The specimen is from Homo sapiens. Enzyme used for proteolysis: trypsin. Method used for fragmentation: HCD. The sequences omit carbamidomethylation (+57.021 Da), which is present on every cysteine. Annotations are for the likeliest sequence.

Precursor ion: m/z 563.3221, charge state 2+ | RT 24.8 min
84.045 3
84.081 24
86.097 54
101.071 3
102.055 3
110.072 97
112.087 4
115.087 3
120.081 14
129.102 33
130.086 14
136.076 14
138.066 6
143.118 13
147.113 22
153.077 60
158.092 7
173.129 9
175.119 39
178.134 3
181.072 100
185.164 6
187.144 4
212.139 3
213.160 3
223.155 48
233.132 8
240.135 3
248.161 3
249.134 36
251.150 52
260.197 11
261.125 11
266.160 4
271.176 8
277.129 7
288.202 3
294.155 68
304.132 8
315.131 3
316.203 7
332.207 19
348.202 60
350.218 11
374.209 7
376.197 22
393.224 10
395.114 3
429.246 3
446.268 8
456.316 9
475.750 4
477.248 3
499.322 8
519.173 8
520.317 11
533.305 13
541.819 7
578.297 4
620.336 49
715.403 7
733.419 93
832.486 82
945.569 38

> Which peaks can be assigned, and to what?
  175.12 y1
  288.20 y2
  446.27 y4
  533.31 y5
  620.34 y6
  733.42 y7
  832.49 y8
  945.57 y9
  181.07 b1
  294.16 b2
  393.22 b3
  158.09 y1-NH3
  271.18 y2-NH3
  429.25 y4-NH3
  715.40 y7-H2O
  153.08 a1
  266.16 a2
  185.16 internal-LV-CO
  213.16 internal-LV
  86.10 immonium L/I
  110.07 immonium H
  112.09 immonium R-NH3

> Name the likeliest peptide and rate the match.
[Carbamyl]-HLVLSSGTLR [confident, 99%]

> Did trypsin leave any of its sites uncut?
No missed cleavages.

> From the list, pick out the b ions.
b1, b2 and b3.

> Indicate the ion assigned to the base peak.
m/z 181.072 corresponds to b1, i.e. the first residue (H), charge 1+.